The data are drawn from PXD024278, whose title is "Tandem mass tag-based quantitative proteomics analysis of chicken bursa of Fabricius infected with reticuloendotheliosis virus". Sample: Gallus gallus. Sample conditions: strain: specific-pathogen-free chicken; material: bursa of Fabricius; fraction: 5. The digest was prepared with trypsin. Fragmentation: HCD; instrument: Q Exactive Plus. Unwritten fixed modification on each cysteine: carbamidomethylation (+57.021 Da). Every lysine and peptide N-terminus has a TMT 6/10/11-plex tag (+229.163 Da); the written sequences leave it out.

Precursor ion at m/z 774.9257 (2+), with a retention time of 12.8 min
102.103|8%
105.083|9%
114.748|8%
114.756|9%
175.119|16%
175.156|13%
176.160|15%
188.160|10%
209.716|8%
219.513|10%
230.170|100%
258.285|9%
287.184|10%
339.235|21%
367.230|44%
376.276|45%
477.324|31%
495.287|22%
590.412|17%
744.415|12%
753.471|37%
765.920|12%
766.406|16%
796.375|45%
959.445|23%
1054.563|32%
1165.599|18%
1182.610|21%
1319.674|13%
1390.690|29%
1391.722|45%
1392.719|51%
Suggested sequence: HQGEDYITK, firm
Chemical formula: C63[13C]8H111N15[15N]2O21
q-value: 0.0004
From protein: Tyrosine-protein kinase BAZ1B (BAZ1B, A0A8V1AMK9)
Residues: 1121-1129
Residues the ladder does not order: G3-D5
Identified fragments:
y1+ 376.276
y2+ 477.324
y3+ 590.412
y4+ 753.471
y7+ 1054.563
y8+ 1182.610
b1+ 367.230
b2+ 495.287
b5+ 796.375
b6+ 959.445
y8-NH3+ 1165.599
a1+ 339.235
precursor-H2O++ 765.920
precursor-NH3++ 766.406
tag ion 230.170